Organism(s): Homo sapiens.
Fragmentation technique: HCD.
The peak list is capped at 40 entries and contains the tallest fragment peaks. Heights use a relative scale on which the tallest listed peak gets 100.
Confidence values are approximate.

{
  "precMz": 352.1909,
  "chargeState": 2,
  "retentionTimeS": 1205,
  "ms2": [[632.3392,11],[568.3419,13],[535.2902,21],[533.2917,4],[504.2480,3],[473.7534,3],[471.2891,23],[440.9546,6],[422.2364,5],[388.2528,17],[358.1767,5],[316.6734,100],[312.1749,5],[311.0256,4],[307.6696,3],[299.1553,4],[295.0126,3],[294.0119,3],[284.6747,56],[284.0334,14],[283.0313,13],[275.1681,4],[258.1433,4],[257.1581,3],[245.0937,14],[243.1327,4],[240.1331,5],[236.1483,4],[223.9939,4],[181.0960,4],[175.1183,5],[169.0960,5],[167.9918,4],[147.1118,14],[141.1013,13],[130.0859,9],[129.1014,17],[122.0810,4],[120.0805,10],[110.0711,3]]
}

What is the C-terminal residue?
Lysine, i.e. K.

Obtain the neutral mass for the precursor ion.
The m/z less the proton mass (1.00728), all multiplied by 2, is 702.367 Da.

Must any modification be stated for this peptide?
Yes, the peptide carries oxidation on M3.

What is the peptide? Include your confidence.
APM[Oxidation]LQK (99%)

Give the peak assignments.
129.1014 → y(1)-H2O+
130.0859 → y(1)-NH3+
141.1013 → a(2)+
147.1118 → y(1)+
169.0960 → b(2)+
245.0937 → int. PM[Oxidation]
257.1581 → y(2)-H2O+
258.1433 → y(2)-NH3+
275.1681 → y(2)+
284.6747 → y(5)-CH4SO++
316.6734 → y(5)++
358.1767 → int. PM[Oxidation]L
388.2528 → y(3)+
471.2891 → y(4)-CH4SO+
535.2902 → y(4)+
568.3419 → y(5)-CH4SO+
632.3392 → y(5)+

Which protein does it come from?
Calreticulin-3 (CALR3, Q96L12), residues 253 to 258 (not unique: other genes encoding it, 1).

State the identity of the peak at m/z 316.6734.
m/z 316.6734 is due to y(5)++, that is, the last 5 residues (PMLQK), charge 2+.

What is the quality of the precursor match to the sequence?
-8.8 ppm, based on a calculated m/z of 352.1940.